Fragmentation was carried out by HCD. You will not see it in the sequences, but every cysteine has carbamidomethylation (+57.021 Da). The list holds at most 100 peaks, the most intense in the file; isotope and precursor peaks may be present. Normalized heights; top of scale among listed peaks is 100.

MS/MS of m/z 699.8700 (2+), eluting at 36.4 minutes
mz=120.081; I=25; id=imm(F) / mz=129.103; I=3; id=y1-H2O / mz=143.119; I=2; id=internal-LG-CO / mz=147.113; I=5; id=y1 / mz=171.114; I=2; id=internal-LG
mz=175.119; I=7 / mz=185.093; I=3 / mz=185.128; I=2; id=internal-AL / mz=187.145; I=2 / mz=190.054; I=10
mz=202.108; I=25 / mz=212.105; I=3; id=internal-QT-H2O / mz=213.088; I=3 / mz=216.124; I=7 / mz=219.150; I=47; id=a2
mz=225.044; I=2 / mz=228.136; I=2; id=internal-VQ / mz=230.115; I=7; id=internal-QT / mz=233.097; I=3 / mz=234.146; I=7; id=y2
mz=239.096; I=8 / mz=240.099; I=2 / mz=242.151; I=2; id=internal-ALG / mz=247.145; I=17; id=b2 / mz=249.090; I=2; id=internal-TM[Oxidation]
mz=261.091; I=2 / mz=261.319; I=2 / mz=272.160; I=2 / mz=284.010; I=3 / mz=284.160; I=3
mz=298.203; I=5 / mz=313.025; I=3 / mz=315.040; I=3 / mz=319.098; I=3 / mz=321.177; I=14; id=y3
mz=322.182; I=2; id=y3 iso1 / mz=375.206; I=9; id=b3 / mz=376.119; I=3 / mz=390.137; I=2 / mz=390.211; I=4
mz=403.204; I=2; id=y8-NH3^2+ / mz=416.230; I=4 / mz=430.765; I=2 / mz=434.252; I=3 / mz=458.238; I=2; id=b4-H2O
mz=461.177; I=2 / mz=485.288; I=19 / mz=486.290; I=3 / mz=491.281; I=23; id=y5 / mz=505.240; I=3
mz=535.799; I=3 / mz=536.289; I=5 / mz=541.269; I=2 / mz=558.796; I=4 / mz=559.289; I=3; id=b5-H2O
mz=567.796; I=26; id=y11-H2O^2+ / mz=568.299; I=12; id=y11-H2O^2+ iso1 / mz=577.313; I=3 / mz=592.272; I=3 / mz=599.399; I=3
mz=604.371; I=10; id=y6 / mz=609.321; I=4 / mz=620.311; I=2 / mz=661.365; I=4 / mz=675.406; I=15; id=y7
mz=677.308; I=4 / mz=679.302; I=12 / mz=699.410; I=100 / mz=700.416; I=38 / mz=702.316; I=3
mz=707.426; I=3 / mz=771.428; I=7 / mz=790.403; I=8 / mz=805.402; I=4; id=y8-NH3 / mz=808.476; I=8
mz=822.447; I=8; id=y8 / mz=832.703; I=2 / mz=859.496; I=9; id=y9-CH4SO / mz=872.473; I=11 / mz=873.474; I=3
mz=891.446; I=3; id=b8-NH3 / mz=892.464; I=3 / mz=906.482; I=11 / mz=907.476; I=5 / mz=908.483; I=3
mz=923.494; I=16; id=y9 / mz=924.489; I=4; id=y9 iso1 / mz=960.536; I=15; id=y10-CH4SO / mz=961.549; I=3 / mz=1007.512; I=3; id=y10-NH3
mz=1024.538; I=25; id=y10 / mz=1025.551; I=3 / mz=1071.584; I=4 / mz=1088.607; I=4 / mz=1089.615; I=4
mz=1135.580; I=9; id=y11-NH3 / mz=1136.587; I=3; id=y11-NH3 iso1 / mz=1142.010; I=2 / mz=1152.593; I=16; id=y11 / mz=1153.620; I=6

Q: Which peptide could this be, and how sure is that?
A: FVQTTM[Oxidation]ALGLSSK
Probability: 0.99
Also possible: none

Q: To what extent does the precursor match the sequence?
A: The deviation from the calculated m/z of 699.8685 is +2.1 ppm.